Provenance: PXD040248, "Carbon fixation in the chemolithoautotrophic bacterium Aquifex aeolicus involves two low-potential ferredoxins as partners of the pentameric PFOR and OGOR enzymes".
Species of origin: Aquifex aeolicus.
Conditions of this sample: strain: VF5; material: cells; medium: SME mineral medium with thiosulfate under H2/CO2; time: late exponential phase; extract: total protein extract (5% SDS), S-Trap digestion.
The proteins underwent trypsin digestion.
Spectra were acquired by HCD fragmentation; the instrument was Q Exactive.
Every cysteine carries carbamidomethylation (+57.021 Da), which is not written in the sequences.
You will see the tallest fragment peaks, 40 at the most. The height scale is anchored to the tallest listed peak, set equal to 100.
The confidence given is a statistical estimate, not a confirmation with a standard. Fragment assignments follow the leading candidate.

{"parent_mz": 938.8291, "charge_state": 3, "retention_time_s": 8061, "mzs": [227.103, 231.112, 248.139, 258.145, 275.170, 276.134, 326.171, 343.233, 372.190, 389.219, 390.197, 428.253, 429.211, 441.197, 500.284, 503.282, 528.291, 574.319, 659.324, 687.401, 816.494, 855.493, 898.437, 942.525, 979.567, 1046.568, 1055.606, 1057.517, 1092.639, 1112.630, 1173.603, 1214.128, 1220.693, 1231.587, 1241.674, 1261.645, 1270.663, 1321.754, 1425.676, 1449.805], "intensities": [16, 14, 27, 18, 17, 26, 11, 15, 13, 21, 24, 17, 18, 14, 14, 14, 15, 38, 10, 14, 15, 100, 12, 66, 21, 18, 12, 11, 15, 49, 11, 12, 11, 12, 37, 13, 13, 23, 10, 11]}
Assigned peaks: 855.493 y8 | 942.525 y9 | 1112.630 y11 | 574.319 y5 | 1241.674 y12 | 248.139 a2 | 276.134 b2 | 390.197 y3 | 389.219 b3 | 429.211 b4-NH3 | 258.145 y2-NH3 | 275.170 y2 | 428.253 y8²⁺ | 227.103 int. PE | 687.401 y6 | 503.282 y4 | 441.197 int. PEVD | 1270.663 b24²⁺ | 1261.645 b24-H2O²⁺ | 372.190 b3-NH3 | 1055.606 y10 | 326.171 int. PEV | 659.324 b6-NH3
Leading candidate: QFLGVMEKPEVDSIEGLSPAIAIDQK
Assignment confidence: probable, 90%
Mods: none
Molecular formula: C125H204N30O41S
Monoisotopic mass: 2813.4521 Da
Intensity explained: 71%
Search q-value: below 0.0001
Species: Aquifex aeolicus
Precursor neutral mass: 2813.465 Da
Order not fixed by the main ion series: Q1-F2, G4-I14, P19-A20, Q25-K26